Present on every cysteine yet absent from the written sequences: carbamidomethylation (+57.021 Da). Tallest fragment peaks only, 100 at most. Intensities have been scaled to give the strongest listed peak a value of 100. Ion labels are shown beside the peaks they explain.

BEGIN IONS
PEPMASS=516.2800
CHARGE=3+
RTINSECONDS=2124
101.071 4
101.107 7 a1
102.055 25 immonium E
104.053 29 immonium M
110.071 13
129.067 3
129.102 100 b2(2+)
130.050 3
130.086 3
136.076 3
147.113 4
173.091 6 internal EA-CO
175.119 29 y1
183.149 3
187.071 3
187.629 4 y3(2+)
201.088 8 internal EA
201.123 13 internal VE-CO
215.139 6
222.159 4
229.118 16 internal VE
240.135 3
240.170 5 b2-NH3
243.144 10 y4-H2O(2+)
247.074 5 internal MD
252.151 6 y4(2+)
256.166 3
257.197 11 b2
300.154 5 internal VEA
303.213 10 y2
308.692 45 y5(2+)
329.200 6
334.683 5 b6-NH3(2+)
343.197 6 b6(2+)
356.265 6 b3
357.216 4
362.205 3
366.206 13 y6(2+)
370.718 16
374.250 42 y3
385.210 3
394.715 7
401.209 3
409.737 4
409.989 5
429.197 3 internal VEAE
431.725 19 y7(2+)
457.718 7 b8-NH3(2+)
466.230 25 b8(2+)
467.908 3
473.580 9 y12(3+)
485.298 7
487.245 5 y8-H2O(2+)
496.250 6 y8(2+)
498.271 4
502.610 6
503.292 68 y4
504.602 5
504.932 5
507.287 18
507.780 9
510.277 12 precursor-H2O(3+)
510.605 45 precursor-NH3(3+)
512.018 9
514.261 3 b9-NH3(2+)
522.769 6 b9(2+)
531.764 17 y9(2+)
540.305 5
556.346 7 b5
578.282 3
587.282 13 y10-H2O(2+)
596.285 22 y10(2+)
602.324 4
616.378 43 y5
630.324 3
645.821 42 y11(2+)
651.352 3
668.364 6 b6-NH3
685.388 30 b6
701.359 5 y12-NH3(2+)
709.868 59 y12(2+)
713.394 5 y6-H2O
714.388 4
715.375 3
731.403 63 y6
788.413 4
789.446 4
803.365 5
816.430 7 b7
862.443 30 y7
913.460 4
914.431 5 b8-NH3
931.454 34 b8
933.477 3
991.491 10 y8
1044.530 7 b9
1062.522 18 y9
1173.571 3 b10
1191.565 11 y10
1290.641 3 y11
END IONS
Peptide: KKVEAEMDLEAKR - confident
Mods: none; Chemical formula: C65H115N19O22S; Mass error: -0.2 ppm; Measured neutral mass: 1545.818 Da; Order not shown by the fragments: none

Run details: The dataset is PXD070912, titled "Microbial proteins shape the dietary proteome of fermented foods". For digestion, trypsin was used. Tandem mass spectra were obtained on Orbitrap Exploris 480 by means of HCD fragmentation.